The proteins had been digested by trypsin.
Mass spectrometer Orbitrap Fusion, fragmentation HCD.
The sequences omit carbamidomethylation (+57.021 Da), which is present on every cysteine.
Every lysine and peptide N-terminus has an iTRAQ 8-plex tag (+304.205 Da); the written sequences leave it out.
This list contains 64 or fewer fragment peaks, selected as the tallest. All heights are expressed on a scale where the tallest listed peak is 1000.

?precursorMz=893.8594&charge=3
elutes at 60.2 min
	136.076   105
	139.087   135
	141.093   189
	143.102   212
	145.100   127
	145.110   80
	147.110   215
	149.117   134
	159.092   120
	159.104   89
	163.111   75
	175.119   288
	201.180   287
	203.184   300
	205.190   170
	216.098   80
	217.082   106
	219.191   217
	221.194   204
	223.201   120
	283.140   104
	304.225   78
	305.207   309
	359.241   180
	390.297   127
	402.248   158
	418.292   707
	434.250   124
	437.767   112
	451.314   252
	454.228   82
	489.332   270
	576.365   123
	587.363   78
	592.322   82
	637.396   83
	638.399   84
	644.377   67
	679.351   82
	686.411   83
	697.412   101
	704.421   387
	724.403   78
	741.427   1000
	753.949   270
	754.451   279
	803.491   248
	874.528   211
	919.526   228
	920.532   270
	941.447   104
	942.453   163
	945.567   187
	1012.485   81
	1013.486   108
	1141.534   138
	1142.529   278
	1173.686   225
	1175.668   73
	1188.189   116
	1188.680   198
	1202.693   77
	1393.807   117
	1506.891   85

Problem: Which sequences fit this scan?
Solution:
1) IASQVAALDLGYKPGVEAIR (confidence 0.99)

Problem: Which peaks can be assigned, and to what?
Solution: 136.076 is immonium Y; 175.119 is y1; 216.098 is internal-SQ; 359.241 is y3; 390.297 is a1; 418.292 is b1; 454.228 is internal-PGVEA; 489.332 is b2; 576.365 is b3; 587.363 is y8++; 644.377 is y6; 686.411 is b4-H2O; 697.412 is y10++; 704.421 is b4; 724.403 is y7-NH3; 741.427 is y7; 753.949 is y11++; 754.451 is y11++ 13C; 803.491 is b5; 874.528 is b6; 945.567 is b7; 1173.686 is b9; 1188.189 is b18-NH3++; 1393.807 is y10; 1506.891 is y11

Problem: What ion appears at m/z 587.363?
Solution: m/z 587.363 is y8++: the last 8 residues (KPGVEAIR), charge 2+.

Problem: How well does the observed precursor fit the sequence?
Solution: Calc. m/z 893.8600, error -0.6 ppm.